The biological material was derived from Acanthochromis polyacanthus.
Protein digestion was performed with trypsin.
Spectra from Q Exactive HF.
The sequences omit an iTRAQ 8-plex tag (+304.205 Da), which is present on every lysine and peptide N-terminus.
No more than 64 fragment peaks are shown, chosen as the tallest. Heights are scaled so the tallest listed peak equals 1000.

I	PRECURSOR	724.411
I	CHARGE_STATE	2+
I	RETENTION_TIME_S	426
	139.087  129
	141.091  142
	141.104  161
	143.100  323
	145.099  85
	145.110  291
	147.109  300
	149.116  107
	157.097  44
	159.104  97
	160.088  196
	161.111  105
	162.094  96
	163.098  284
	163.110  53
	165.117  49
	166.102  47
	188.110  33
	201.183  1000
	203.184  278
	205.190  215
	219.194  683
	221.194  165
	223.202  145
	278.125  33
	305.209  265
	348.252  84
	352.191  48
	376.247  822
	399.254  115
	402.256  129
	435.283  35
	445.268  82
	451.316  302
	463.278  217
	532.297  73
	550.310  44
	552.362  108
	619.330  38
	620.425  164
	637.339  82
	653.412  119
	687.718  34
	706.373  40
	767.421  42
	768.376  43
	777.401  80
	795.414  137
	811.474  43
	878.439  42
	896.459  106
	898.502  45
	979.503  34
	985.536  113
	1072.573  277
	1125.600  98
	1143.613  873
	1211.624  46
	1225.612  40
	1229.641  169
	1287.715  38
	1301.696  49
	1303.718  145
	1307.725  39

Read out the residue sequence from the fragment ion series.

The precursor's neutral mass is 1446.807 Da, given m/z 724.411 and charge 2+.

y ladder, read from the C-terminal end, beginning with water plus a proton (19.018):
y1 451.316: +432.298 = K(+304.21)
y2 552.362: +101.046 = T
y3 653.412: +101.050 = T
y5 811.474: +158.062 = a gap that may be A + S, or G + T (this step gives no order)
y6 898.502: +87.028 = S
y7 985.536: +87.034 = S
y8 1072.573: +87.037 = S
Step from the final y ion to the whole peptide (MH+): 375.24 = A with the terminal +304.21

Here is the b series, read from the N-terminus and starting from a proton (1.007):
b1 376.247: +375.240 = A with the terminal +304.21
b2 463.278: +87.031 = S
b3 550.310: +87.032 = S
b4 637.339: +87.029 = S
b6 795.414: +158.075 = a gap that may be A + S, or G + T (this step gives no order)
b7 896.459: +101.045 = T
Delta (MH+ - H2O - last b): 533.35 = a gap that may be K(+304.21) + T (this step gives no order)

Sequence with mass gaps: ASSS[158.075]TTK.

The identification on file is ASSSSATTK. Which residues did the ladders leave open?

SA weighs 158.069, for the gap of 158.075.
Whole peptide: calculated 1446.814 Da, measured 1446.807.

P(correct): 99%
Identified fragments:
305.209 → whole tag
348.252 → a1
376.247 → b1
435.283 → a2
445.268 → b2-H2O
451.316 → y1
463.278 → b2
532.297 → b3-H2O
550.310 → b3
552.362 → y2
619.330 → b4-H2O
637.339 → b4
653.412 → y3
706.373 → b5-H2O
777.401 → b6-H2O
795.414 → b6
811.474 → y5
878.439 → b7-H2O
896.459 → b7
898.502 → y6
979.503 → b8-H2O
985.536 → y7
1072.573 → y8